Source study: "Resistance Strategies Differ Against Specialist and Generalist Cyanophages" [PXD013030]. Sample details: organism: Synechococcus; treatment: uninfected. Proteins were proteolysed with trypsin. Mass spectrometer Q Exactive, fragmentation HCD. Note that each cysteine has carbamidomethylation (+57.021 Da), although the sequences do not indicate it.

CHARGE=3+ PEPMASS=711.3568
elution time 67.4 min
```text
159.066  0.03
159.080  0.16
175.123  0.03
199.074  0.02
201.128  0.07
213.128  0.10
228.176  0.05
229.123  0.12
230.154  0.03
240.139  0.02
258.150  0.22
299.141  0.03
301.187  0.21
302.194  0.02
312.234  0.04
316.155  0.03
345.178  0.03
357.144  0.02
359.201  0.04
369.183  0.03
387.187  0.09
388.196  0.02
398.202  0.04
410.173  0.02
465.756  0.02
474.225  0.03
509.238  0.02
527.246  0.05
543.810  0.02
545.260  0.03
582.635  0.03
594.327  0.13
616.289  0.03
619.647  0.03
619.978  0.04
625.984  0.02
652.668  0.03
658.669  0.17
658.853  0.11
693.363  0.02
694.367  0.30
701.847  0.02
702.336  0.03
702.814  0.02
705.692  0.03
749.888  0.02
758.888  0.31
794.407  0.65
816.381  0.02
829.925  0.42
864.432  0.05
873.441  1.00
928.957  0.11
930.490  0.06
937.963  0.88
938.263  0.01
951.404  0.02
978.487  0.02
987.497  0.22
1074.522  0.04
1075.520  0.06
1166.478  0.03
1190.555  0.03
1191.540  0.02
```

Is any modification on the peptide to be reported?
No, nothing to report.

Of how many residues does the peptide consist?
Residues: 21.

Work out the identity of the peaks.
a3	230.154
b3-18	240.139
b3	258.150
y3	359.201
b4-18	369.183
b4	387.187
y9^2+	465.756
b5	474.225
b6-18	527.246
y10^2+	543.810
b6	545.260
y11^2+	594.327
b7	616.289
y19^3+	658.669
y12^2+	658.853
y13^2+	694.367
parent-17^3+	705.692
y14-18^2+	749.888
y14^2+	758.888
y15^2+	794.407
b9	816.381
y16^2+	829.925
y17-18^2+	864.432
y17^2+	873.441
y18-18^2+	928.957
y9	930.490
y18^2+	937.963
y19-18^2+	978.487
y19^2+	987.497

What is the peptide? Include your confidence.
  SAVESAAEAETRPSTSAKPSR 0.99